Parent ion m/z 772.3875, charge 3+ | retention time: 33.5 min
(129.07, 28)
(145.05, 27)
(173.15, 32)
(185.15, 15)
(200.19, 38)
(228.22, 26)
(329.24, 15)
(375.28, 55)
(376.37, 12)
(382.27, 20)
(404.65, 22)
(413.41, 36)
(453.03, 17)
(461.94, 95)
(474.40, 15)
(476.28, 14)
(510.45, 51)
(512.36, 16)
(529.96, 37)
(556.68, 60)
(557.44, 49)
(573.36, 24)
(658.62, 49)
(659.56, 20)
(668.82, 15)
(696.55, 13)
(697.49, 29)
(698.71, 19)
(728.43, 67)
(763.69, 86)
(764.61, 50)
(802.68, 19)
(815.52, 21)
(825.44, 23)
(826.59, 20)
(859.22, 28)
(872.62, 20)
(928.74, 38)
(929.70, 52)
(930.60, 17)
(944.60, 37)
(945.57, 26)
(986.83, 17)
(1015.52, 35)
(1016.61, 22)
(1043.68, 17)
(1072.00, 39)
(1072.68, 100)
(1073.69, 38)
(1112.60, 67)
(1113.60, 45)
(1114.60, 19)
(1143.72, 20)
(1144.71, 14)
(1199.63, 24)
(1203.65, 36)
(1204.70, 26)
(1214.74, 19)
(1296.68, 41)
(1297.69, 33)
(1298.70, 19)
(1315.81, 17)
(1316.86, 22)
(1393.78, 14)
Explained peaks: 375.28 [y3], 512.36 [y4], 1015.52 [y9], 1112.60 [y10], 1199.63 [y11], 1296.68 [y12], 1393.78 [y13], 697.49 [y13 2+], 529.96 [y15 3+], 872.62 [y16 2+], 986.83 [y18 2+], 1043.68 [y19 2+], 1072.00 [y20 2+], 173.15 [b2], 728.43 [b7], 825.44 [b8], 413.41 [b8 2+], 461.94 [b9 2+], 510.45 [b10 2+], 1203.65 [b12], 129.07 [y1-H2O], 145.05 [a2], 376.37 [y3 13C], 1016.61 [y9 13C], 1113.60 [y10 13C], 1204.70 [b12 13C], 1297.69 [y12 13C]
Peptide call: ATGNDLRPPPPSPSSDLTHPMK
Estimated confidence: very strong
Monoisotopic mass: 2314.1376 Da; Precursor mass error: +1.3 ppm; Bond coverage: 13 of 21; Protein: Ubiquitin carboxyl-terminal hydrolase 36 (USP36, Q9P275); Position in protein: 702-723; Organism: Homo sapiens; Neutral mass: 2314.141 Da; Stretches of unproven order: A1-T2, D5-L6, S14-T18, P20-K22

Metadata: Sample source (organism): Homo sapiens. Experimental condition: strain: HEK293T; material: cells; extract: GFP-Trap immunoprecipitate, on-bead tryptic digest. Digestion enzyme: trypsin. The instrument was Orbitrap Fusion, and the fragmentation method was HCD. The fragment scans are low resolution (about ±0.5 m/z).